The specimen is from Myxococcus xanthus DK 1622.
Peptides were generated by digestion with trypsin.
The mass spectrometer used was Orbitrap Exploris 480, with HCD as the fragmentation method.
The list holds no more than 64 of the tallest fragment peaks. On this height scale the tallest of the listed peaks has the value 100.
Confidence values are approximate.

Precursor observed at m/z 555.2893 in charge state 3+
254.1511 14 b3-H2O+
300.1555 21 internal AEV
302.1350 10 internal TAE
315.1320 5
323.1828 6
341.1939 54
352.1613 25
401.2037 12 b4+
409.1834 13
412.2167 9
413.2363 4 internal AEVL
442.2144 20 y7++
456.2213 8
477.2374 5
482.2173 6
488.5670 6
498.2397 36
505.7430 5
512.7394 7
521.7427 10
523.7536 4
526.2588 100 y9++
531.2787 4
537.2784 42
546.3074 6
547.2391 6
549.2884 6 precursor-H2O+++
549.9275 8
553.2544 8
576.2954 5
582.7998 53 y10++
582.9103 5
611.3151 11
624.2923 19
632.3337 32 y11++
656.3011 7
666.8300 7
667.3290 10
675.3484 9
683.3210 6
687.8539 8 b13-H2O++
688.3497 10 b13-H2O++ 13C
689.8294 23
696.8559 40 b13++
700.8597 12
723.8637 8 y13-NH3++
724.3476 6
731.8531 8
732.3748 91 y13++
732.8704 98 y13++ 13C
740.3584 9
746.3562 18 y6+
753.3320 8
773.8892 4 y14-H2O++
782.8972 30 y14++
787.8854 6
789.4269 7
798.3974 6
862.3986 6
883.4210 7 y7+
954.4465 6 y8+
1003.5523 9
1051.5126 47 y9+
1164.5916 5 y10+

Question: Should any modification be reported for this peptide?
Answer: Yes, it carries carbamidomethylation on C13.

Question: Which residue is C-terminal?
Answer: R, that is, arginine.

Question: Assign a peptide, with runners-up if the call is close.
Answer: VTAEVLPAHGEKC(cam)PR, very strong

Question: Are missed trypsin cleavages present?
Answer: 1: after K12.

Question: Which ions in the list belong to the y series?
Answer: y6, y7, y8, y9, y10, y11, y13 and y14.

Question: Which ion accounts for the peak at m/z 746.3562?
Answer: Peak at m/z 746.3562, assigned y6+: the last 6 residues (GEKCPR), charge 1+.

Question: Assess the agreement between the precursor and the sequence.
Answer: Using the theoretical m/z of 555.2910, one obtains an error of -3.1 ppm.